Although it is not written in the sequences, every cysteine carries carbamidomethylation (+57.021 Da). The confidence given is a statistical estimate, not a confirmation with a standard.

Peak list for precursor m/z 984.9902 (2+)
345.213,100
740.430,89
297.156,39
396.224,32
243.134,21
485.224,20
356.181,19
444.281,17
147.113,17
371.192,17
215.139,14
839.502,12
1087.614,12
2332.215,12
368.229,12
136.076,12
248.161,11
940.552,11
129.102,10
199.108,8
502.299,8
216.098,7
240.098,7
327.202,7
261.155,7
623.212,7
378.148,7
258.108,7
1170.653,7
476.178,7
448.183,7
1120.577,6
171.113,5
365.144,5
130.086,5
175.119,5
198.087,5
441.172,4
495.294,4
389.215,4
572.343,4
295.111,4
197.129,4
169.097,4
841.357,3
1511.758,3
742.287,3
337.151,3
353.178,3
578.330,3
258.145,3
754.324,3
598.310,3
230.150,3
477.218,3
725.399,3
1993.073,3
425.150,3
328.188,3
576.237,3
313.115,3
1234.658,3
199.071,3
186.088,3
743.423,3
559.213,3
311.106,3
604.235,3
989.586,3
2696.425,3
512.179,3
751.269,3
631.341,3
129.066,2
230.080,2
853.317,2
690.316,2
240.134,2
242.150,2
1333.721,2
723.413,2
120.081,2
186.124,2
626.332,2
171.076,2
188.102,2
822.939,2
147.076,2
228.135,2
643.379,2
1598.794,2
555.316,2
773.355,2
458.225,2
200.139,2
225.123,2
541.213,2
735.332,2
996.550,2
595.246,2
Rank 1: IEQSGGYM[+15.9949]FTVPAQVPTK - 99%
Calculated mass: 1967.9663 Da | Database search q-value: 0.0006 | Neutral mass: 1967.966 Da | Order taken from the database: I1-E2, G5-Y7
Ion assignments: 147.11 y1, 248.16 y2, 345.21 y3, 444.28 y4, 572.34 y5, 643.38 y6, 740.43 y7, 839.50 y8, 940.55 y9, 1087.61 y10, 1234.66 y11, 1511.76 y14, 1598.79 y15, 243.13 b2, 371.19 b3, 458.23 b4, 735.33 b7, 129.10 y1-H2O, 130.09 y1-NH3, 230.15 y2-H2O, 327.20 y3-H2O, 328.19 y3-NH3, 555.32 y5-NH3, 1170.65 y11-CH4SO, 1333.72 y12-CH4SO, 225.12 b2-H2O, 215.14 a2, 169.10 int. PA, 171.11 int. PT-CO, 188.10 int. QS-CO, 197.13 int. VP, 198.09 int. QS-H2O, 199.11 int. PT, 200.14 int. QV-CO, 216.10 int. QS, 228.14 int. QV, 240.10 int. EQ-H2O, 258.11 int. EQ, 295.11 int. M[+15.9949]F, 297.16 int. PAQ, 311.11 int. YM[+15.9949], 365.14 int. SGGY, 396.22 int. VPAQ, 425.15 int. GGYM[+15.9949], 120.08 imm. F, 136.08 imm. Y

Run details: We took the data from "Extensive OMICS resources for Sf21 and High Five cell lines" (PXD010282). The study's record names Spodoptera frugiperda and Trichoplusia ni. Recorded for this sample: strain: Sf21; material: cells; extract: tryptic peptides, high pH reversed-phase prefractionated; method: MaxQuant Andromeda peak list, HCD FTMS. Protein cleavage by trypsin. The software merged each recognised isotope cluster into one peak at charge 1.